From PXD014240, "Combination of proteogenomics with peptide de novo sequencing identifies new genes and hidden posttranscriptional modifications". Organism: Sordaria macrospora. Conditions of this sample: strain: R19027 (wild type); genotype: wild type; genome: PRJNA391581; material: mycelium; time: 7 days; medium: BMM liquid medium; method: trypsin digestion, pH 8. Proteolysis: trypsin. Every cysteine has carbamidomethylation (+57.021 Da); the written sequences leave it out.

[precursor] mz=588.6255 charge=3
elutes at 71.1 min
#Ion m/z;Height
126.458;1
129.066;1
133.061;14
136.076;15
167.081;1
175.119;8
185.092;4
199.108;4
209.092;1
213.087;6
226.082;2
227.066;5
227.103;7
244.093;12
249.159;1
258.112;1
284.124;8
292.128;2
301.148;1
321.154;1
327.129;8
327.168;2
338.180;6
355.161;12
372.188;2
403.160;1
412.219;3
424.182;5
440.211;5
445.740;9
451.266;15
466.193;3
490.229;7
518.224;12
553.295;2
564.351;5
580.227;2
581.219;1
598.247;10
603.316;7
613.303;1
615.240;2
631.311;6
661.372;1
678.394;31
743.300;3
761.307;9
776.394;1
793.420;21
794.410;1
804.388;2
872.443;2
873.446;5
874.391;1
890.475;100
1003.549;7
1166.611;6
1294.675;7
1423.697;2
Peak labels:
| m/z | ion |
|---|---|
| 175.12 | y1 |
| 338.18 | y2 |
| 451.27 | y3 |
| 564.35 | y4 |
| 678.39 | y5 |
| 793.42 | y6 |
| 890.48 | y7 |
| 445.74 | y7++ |
| 1003.55 | y8 |
| 1166.61 | y9 |
| 1294.68 | y11 |
| 244.09 | b2 |
| 598.25 | b6 |
| 761.31 | b7 |
| 874.39 | b8 |
| 321.15 | y2-NH3 |
| 661.37 | y5-NH3 |
| 776.39 | y6-NH3 |
| 873.45 | y7-NH3 |
| 226.08 | b2-H2O |
| 227.07 | b2-NH3 |
| 581.22 | b6-NH3 |
| 743.30 | b7-H2O |
| 129.07 | internal GA |
| 185.09 | internal PD-CO |
| 199.11 | internal PE-CO |
| 209.09 | internal PE-H2O |
| 213.09 | internal PD |
| 227.10 | internal PE |
| 284.12 | internal PEG |
| 292.13 | internal GAY |
| 327.13 | internal PDN |
| 355.16 | internal QPE |
| 440.21 | internal LPDN |
| 518.22 | internal PEGAY |
| 553.30 | internal PDNIL |
| 631.31 | internal PEGAYL |
| 136.08 | Imm-Y |
Best match: DQPEGAYLPDNILYR
Assignment confidence: very strong, 99%
Elemental formula: C79H118N20O26 | Theoretical neutral mass: 1762.8526 Da | Error: +1.2 ppm | Share of listed intensity explained: 85% | Source protein: asparagine synthase (glutamine-hydrolyzing) (SMACR_05583, A0A8S8ZE15) | Position in protein: 471-485 | Observed mass: 1762.855 Da